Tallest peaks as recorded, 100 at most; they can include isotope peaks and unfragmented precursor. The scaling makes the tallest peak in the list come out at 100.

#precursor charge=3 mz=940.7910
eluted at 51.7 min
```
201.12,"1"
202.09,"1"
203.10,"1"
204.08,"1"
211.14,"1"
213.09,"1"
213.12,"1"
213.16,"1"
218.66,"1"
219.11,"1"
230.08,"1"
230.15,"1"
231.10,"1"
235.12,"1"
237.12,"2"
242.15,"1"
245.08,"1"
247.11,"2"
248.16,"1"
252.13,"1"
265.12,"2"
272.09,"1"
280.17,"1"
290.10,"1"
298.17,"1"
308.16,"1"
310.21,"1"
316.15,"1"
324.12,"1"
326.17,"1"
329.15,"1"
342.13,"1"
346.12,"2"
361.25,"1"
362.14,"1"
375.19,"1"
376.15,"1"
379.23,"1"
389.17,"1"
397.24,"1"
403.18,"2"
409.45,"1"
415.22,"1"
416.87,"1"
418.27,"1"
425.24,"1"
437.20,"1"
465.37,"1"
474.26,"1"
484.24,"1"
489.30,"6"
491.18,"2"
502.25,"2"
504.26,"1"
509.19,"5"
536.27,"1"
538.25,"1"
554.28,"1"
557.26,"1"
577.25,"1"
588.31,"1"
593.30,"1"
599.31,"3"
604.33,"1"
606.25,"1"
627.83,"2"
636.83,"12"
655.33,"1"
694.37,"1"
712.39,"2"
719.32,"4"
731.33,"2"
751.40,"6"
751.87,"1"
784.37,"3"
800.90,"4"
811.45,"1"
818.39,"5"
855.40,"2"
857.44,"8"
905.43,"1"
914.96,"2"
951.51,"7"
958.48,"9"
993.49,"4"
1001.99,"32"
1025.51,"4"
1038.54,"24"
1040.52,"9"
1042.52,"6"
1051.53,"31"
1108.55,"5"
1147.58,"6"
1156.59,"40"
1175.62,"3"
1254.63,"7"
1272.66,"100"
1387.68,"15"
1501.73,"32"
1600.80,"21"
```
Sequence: YTEDPIVSSDIVNDPHSSIFDAGLTK (confidence 99%)
Calculated mass: 2819.3501 Da
Error: +0.4 ppm
Matched intensity: 88%
Backbone bonds with an ion: 21 of 25
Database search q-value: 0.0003
Precursor neutral mass: 2819.351 Da
Order taken from the database: Y1-T2, E3-D4, S18-I19, T25-K26
Labelled peaks: y12 at 1272.66, y22^2+ at 1156.59, y19^2+ at 1001.99, y14 at 1501.73, y20^2+ at 1051.53, y10 at 1038.54, y15 at 1600.80, y13 at 1387.68, y12^2+ at 636.83, y18^2+ at 958.48, y16^2+ at 857.44, y9 at 951.51, y22-18^2+ at 1147.58, y20-18^2+ at 1042.52, y5 at 489.30, y7 at 751.40, b4 at 509.19, b7 at 818.39, y15^2+ at 800.90, b6 at 719.32, int(PIVSSD) at 599.31, b2 at 265.12, a2 at 237.12, int(TED) at 346.12, y12-18^2+ at 627.83, y17^2+ at 914.96, int(SSDI) at 403.18, b4-18 at 491.18, b2-18 at 247.11, b3-18 at 376.15, b5 at 606.25, y4 at 418.27, int(PI) at 211.14, y11^2+ at 588.31, b8 at 905.43, y6 at 604.33, int(PH) at 235.12, int(PIV) at 310.21, int(DPI) at 326.17, int(DPIV) at 425.24, y2 at 248.16, int(SSD) at 290.10, int(VSSD) at 389.17, int(PIVS) at 397.24, int(ED) at 245.08, y3 at 361.25, int(DP) at 213.09, int(TE) at 231.10, int(SDIV) at 415.22, y2-18 at 230.15, int(VND) at 329.15, int(SDI) at 316.15, int(SSD-18) at 272.09, int(TE-28) at 203.10, y4-17^2+ at 201.12, int(IV) at 213.16, int(AGL) at 242.15

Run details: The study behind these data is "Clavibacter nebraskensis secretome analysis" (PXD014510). The sample comes from Clavibacter nebraskensis NCPPB 2581. Cleaved with trypsin. Analysis was carried out on Q Exactive.